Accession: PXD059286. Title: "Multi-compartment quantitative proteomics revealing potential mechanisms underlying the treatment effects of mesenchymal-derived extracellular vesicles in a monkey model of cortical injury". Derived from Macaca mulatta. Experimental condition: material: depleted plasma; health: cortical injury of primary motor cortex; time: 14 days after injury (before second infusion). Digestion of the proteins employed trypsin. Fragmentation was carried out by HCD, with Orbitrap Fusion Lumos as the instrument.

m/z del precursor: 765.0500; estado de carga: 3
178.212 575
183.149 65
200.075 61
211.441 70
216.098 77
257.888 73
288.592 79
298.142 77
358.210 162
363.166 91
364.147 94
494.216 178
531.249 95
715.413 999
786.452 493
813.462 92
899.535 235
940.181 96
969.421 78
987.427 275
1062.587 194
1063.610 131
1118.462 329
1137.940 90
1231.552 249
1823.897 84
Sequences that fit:
1) LPQGC(+57.02)GEQTM(+15.99)IYLAPTLAASR, 80%
2) LP(+15.99)QGC(+57.02)GEQTMIYLAPTLAASR, 10%
Localization is not certain.
Annotation (best match):
178.212 575 ?
183.149 65 a2
200.075 61 ?
211.441 70 ?
216.098 77 ?
257.888 73 ?
288.592 79 ?
298.142 77 ?
358.210 162 y7^2+
363.166 91 ?
364.147 94 ?
494.216 178 ?
531.249 95 ?
715.413 999 y7
786.452 493 y8
813.462 92 ?
899.535 235 y9
940.181 96 ?
969.421 78 ?
987.427 275 ?
1062.587 194 y10
1063.610 131 ?
1118.462 329 b10
1137.940 90 ?
1231.552 249 b11
1823.897 84 ?